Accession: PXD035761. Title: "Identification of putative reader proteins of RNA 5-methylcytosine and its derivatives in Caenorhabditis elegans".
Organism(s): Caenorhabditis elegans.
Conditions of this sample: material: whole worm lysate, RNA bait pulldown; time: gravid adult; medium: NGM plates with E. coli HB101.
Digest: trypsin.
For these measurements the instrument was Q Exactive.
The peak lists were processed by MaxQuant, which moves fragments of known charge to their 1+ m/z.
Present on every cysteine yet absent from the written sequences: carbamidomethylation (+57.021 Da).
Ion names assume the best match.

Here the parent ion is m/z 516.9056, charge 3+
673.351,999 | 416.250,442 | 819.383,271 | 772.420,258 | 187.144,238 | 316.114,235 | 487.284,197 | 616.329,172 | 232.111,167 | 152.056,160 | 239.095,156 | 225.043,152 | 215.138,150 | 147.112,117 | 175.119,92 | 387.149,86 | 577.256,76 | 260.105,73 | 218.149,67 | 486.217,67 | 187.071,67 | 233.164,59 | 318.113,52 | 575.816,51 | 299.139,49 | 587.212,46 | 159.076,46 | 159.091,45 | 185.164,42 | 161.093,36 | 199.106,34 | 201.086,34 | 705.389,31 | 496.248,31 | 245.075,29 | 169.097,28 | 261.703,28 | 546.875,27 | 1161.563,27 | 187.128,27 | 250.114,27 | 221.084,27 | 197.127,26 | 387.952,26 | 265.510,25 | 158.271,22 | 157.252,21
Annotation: {"y1+": 147.11, "internal AD-CO": 159.08, "internal AP": 169.10, "internal AD": 187.07, "internal PT": 199.11, "internal EA": 201.09, "y2+": 218.15, "internal VC-CO": 232.11, "internal DE": 245.08, "internal VC": 260.11, "internal ADE": 316.11, "b3+": 318.11, "internal ADEA": 387.15, "y4+": 416.25, "y5+": 487.28, "y6+": 616.33, "y7+": 673.35, "y8+": 772.42}
Shortlist:
  MADEAVCVGEAPTAK [0.99]
Modifications: only the fixed ones
Calculated monoisotopic mass: 1547.6960 Da
Precursor error: -0.7 ppm
Protein match: Propionyl-CoA carboxylase alpha chain, mitochondrial (pcca-1, Q19842)
Protein positions: 91-105
Neutral mass: 1547.695 Da